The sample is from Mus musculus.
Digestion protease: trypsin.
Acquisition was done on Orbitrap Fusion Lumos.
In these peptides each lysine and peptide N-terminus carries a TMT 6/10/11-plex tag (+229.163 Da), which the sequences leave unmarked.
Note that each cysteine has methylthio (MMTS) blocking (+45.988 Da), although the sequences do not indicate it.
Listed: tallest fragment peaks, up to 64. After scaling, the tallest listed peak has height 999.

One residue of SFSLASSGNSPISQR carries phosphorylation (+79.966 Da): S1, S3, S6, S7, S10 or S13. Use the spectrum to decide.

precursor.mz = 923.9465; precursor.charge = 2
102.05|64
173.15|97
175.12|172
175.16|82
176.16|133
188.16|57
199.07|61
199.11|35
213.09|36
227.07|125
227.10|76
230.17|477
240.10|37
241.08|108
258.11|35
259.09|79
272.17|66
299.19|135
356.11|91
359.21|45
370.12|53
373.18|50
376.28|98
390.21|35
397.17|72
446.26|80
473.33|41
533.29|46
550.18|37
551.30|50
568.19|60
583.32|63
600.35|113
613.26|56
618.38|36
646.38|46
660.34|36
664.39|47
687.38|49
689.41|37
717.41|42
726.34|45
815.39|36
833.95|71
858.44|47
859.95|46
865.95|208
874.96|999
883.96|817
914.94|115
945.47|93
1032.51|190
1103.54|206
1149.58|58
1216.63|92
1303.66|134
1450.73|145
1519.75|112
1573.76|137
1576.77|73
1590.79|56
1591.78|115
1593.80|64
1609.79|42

S1 accounts for b1 at 397.17, y13 at 1303.66 and y14 at 1450.73, which S3 cannot do. Placement on S1 fits y10 at 1032.51, y11 at 1103.54 and y14 at 1450.73; placement on S6 does not. Compatible with y10 at 1032.51, y11 at 1103.54 and y14 at 1450.73: S1. Not compatible: S7. Localized to S1: S(+79.97)FSLASSGNSPISQR.

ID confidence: 99%
Annotated peaks:
175.12: y1
230.17: tag ion
373.18: y3-NH3
390.21: y3
397.17: b1
446.26: b2-H3PO4
533.29: b3-H3PO4
583.32: y5-NH3
600.35: y5
613.26: b3-H2O
646.38: b4-H3PO4
687.38: y6
717.41: b5-H3PO4
726.34: b4-H2O
815.39: b5
858.44: y8
874.96: precursor-H3PO4++
914.94: precursor-H2O++
945.47: y9
1032.51: y10
1103.54: y11
1149.58: b10-H3PO4
1216.63: y12
1303.66: y13
1450.73: y14